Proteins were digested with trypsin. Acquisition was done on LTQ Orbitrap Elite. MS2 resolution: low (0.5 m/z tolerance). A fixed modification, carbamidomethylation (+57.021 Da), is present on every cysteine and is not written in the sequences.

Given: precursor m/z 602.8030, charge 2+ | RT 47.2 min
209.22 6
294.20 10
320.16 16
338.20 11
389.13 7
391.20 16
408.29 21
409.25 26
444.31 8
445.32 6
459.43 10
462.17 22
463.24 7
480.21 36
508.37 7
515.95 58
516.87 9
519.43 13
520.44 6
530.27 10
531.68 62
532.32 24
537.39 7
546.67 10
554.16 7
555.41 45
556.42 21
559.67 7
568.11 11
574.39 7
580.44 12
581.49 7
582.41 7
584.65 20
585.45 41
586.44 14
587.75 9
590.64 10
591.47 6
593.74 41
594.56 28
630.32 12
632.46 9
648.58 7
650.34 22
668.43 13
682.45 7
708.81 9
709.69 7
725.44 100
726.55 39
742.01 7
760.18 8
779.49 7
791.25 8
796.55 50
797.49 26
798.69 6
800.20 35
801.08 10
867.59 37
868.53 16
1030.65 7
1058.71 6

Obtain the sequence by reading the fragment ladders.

The neutral mass calculated from the precursor m/z 602.8030 and charge 2+ is 1203.591 Da.

y ladder (C-terminus first), start = water + proton (19.018):
y2 294.20: +275.18 = possibly C(+57.02) + D, or F + K/Q, or K/Q + M(+15.99)
y3 408.29: +114.09 = N
y4 555.41: +147.12 = F
y5 668.43: +113.02 = L/I
y6 725.44: +57.01 = G
y7 796.55: +71.11 = A
y8 867.59: +71.04 = A
From the final y ion to the full peptide (MH+): 337.01 = a stretch of undetermined residues

Beginning at a proton (1.007), read the b ions from the N-terminus:
b(n) 338.20: +337.19 = a stretch of undetermined residues
b(n) 409.25: +71.05 = A
b(n) 480.21: +70.96 = A
b(n) 650.34: +170.13 = possibly A + V, or G + L/I
b(n) 797.49: +147.15 = F
b(n) 1058.71: +261.22 = possibly C(+57.02) + T, or F + N, or M(+15.99) + N
MH+ less water exceeds the last b ion by 127.88, corresponding to K/Q

From b 1058.71, y 294.20 and the neutral mass: 147.30 = F

Reading, N- to C-terminus: [337.19]AAGLFNF(K/Q) (unresolved stretches are given as masses). Any L could be I.

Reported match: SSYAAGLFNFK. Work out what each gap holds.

Gap 337.19 -> SSY (337.127)
Calculated mass 1203.592 Da; observed 1203.591 Da.

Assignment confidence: 99%
Matched peaks: 294.20 = y2, 320.16 = b3-H2O, 338.20 = b3, 391.20 = b4-H2O, 408.29 = y3, 409.25 = b4, 462.17 = b5-H2O, 463.24 = b5-H2O 13C, 480.21 = b5, 515.95 = y9(2+), 555.41 = y4, 556.42 = y4 13C, 593.74 = p-H2O(2+), 632.46 = b7-H2O, 650.34 = b7, 668.43 = y5, 725.44 = y6, 726.55 = y6 13C, 796.55 = y7, 797.49 = b8, 798.69 = b8 13C, 867.59 = y8, 868.53 = y8 13C, 1058.71 = b10